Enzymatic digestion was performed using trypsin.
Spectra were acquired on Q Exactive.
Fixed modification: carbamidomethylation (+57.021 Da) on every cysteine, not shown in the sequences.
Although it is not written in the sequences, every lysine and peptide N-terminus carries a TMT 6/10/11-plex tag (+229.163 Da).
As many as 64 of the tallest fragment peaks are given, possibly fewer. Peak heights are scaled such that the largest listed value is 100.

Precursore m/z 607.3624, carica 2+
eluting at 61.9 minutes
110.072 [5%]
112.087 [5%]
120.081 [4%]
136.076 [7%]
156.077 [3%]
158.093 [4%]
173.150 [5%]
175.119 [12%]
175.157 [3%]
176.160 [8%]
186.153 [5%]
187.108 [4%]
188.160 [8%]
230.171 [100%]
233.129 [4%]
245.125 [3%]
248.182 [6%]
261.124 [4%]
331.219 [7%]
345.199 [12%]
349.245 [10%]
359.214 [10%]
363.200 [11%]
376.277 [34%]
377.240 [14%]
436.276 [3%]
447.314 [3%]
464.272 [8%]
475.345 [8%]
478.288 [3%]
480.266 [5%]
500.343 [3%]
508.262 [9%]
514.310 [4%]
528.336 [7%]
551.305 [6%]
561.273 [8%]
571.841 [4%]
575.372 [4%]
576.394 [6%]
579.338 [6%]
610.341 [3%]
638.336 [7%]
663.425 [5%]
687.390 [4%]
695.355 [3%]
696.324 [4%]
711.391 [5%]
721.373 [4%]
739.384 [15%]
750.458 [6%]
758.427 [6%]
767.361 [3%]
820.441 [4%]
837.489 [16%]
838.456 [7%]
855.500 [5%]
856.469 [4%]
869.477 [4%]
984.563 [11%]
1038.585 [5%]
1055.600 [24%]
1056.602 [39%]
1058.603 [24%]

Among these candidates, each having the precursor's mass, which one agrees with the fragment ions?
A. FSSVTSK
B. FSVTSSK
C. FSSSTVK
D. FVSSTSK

Option C. b and y ions matched: 8 for A, 6 for B, 12 for C and 4 for D.

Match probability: 99%
Explained peaks: {"376.277": "y(1) +K", "475.345": "y(2) +V", "576.394": "y(3) +T", "663.425": "y(4) +S", "750.458": "y(5) +S", "837.489": "y(6) +S", "377.240": "b(1) +F", "464.272": "b(2) +S", "551.305": "b(3) +S", "638.336": "b(4) +S", "739.384": "b(5) +T", "838.456": "b(6) +V", "721.373": "b(5)-H2O", "820.441": "b(6)-H2O", "349.245": "a(1)", "436.276": "a(2)", "610.341": "a(4)", "711.391": "a(5)", "120.081": "imm(F)", "230.171": "whole tag"}